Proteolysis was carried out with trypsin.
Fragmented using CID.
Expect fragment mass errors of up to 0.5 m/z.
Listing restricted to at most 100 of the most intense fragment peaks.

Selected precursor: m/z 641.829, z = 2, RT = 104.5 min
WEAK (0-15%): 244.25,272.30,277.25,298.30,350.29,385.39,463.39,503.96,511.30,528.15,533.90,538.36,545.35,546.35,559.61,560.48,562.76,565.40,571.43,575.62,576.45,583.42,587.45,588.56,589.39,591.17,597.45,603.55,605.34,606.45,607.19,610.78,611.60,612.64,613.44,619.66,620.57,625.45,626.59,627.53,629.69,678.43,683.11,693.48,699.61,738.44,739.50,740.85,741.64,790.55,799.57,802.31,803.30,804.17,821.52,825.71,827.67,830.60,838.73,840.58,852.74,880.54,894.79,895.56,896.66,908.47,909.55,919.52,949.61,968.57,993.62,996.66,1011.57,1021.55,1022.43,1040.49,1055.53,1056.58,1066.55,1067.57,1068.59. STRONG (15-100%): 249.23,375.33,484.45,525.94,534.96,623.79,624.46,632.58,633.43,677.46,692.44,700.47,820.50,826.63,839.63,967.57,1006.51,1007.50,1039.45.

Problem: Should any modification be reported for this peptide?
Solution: Modifications to report: none.

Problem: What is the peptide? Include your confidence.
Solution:
* YLGEQFGLMPK (prob. 0.99)

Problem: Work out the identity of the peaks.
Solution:
244.25,y2
249.23,a2
277.25,b2
375.33,y3
463.39,b4
545.35,y5
546.35,y5 M+1
560.48,y10^2+
632.58,precursor-18^2+
692.44,y6
693.48,y6 M+1
738.44,b6
820.50,y7
821.52,y7 M+1
880.54,a8
908.47,b8
909.55,b8 M+1
949.61,y8
1006.51,y9
1007.50,y9 M+1
1011.57,a9
1021.55,b9-18
1039.45,b9
1040.49,b9 M+1

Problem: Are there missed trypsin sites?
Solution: No, none.

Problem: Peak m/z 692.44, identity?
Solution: That's y6 at m/z 692.44, in other words the last 6 residues (FGLMPK), charge 1+.

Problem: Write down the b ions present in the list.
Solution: b2, b4, b6, b8 and b9.

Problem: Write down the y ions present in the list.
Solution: y2, y3, y5, y6, y7, y8, y9 and y10.